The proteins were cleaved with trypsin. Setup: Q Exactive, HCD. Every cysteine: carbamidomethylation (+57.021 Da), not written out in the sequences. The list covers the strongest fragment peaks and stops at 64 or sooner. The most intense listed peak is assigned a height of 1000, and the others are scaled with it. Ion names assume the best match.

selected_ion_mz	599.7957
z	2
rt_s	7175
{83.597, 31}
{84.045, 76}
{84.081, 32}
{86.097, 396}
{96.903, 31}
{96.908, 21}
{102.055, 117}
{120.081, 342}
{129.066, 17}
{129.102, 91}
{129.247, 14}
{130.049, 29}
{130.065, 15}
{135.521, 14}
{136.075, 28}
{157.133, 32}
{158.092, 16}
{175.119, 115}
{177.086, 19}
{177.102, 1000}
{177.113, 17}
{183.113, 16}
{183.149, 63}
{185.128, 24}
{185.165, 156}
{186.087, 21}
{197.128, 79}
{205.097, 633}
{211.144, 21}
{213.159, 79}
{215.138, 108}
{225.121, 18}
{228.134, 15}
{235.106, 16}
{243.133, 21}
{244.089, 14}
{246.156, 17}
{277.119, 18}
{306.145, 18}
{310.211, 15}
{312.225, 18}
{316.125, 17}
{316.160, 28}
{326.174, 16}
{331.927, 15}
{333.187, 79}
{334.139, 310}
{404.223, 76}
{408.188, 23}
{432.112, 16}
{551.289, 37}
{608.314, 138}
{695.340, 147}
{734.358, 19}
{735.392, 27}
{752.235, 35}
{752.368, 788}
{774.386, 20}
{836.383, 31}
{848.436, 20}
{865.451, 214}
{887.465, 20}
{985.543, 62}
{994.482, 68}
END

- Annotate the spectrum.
  imm E-H2O = 84.045; imm L/I = 86.097; imm E = 102.055; imm F = 120.081; int AG = 129.066; y1-NH3 = 158.092; y1 = 175.119; a2 = 177.102; b2 = 205.097; int EI-CO = 215.138; int EI-H2O = 225.121; int EI = 243.133; int FE = 277.119; a3 = 306.145; b3-H2O = 316.125; y3-NH3 = 316.160; y3 = 333.187; b3 = 334.139; y4 = 404.223; y5 = 551.289; y6 = 608.314; y7 = 695.340; y8-H2O = 734.358; y8 = 752.368; y9 = 865.451

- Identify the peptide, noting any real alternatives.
  GFEIGSGFAGTR
Est. probability: 99%
Other contenders: none found

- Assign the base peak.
  What appears at m/z 177.102 is a2, namely the first 2 residues (GF), charge 1+, minus CO.

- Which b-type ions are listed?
  b2 and b3.